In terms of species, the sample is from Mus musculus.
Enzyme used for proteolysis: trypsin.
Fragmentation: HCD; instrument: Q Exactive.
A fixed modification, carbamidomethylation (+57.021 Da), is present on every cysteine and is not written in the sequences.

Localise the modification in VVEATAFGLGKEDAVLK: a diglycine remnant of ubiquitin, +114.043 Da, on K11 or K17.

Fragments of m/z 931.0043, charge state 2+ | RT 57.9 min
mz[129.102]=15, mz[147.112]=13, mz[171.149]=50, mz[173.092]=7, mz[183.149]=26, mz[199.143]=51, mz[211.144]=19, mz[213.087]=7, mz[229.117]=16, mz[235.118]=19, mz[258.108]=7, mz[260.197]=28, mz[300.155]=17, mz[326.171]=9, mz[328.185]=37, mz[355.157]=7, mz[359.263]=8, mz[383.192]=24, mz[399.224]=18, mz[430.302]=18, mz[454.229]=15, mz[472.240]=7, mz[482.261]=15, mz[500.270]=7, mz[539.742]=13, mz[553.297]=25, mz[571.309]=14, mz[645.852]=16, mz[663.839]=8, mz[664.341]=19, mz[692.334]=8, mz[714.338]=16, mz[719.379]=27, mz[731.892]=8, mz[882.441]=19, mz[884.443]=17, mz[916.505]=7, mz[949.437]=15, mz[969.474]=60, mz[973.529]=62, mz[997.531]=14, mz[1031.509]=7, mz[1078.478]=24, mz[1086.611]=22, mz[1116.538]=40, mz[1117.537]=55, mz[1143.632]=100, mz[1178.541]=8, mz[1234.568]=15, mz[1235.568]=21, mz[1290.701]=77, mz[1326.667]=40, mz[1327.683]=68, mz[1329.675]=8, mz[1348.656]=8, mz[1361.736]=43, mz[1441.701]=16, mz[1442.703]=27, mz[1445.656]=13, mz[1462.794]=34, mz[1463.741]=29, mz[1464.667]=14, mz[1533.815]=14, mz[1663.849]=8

Putting the modification on K11 matches y1 at 147.112, y2 at 260.197 and y4 at 430.302; putting it on K17 does not. K11 bears the modification, and the peptide is VVEATAFGLGK[+114.0429]EDAVLK.

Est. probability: 99%
Fragment ions:
- y1-H2O, 129.102
- y1, 147.112
- a2, 171.149
- int. AT, 173.092
- b2, 199.143
- int. VE, 229.117
- y2, 260.197
- int. VEA, 300.155
- b3, 328.185
- y3, 359.263
- b4, 399.224
- y4, 430.302
- b5-H2O, 482.261
- b5, 500.270
- b6-H2O, 553.297
- b6, 571.309
- y11++, 645.852
- y13++, 731.892
- y7, 916.505
- y8, 973.529
- y9, 1086.611
- y10, 1143.632
- y11, 1290.701
- y12, 1361.736
- y13, 1462.794
- y14, 1533.815